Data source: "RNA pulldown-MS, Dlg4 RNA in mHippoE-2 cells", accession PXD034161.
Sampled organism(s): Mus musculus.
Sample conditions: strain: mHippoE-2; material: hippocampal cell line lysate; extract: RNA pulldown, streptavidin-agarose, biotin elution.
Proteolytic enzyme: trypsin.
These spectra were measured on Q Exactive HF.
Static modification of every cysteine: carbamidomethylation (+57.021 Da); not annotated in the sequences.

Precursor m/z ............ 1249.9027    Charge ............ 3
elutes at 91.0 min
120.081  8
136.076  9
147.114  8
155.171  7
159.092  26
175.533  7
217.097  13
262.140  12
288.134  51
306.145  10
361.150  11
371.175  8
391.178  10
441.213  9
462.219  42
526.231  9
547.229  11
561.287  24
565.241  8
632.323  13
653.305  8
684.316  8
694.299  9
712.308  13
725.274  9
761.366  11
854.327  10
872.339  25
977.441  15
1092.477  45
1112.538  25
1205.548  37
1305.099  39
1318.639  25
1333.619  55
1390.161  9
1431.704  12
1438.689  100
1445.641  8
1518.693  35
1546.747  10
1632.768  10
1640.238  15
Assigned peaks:
y1: 147.114
y2: 262.140
y3: 391.178
y4: 462.219
y5: 561.287
y6: 632.323
y7: 761.366
y9: 977.441
y10: 1092.477
y11: 1205.548
y12: 1318.639
y13: 1431.704
y14: 1546.747
y20^2: 1112.538
y23^2: 1305.099
y24^2: 1333.619
y25^2: 1390.161
y26^2: 1438.689
y27^2: 1518.693
y29^2: 1640.238
b3: 306.145
b5: 526.231
b6: 712.308
b7: 872.339
b2-18: 217.097
b3-18: 288.134
b6-18: 694.299
b7-18: 854.327
a6: 684.316
internal-CPL: 371.175
internal-PLGPQC: 653.305
imm(F): 120.081
imm(Y): 136.076
imm(W): 159.092
Call: FSAYGWCPLGPQCPQSHDIDLIIDTDEAVAEDK, firm
Chemical formula: C164H243N41O56S2
Mass error: -0.2 ppm
Matched intensity: 90%
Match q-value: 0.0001
Taxon: Mus musculus
Order not fixed by the main ion series: F1-A3, P11-C13, P14-I19, T25-D26